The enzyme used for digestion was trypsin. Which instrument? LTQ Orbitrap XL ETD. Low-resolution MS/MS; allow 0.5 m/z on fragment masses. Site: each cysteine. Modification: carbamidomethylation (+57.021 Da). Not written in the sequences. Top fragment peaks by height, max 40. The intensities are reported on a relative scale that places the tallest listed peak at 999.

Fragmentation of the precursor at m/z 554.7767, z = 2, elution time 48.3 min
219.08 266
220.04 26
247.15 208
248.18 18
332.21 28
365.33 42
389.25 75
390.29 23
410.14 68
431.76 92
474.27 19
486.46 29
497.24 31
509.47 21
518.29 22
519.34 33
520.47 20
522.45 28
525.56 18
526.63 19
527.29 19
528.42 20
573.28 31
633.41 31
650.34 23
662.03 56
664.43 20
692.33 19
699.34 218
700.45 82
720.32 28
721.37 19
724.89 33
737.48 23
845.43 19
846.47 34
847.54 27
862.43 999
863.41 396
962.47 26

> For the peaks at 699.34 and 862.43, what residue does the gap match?
The difference is 163.09, which corresponds to tyrosine (Y), residue mass 163.06.

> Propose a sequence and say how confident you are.
- FVYYFGGQK (99%)

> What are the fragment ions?
219.08 [a2] | 247.15 [b2] | 332.21 [y3] | 389.25 [y4] | 390.29 [y4 iso1] | 410.14 [b3] | 431.76 [y7^2] | 518.29 [y5-18] | 519.34 [y5-17] | 573.28 [b4] | 699.34 [y6] | 700.45 [y6 iso1] | 720.32 [b5] | 845.43 [y7-17] | 862.43 [y7] | 863.41 [y7 iso1] | 962.47 [b8]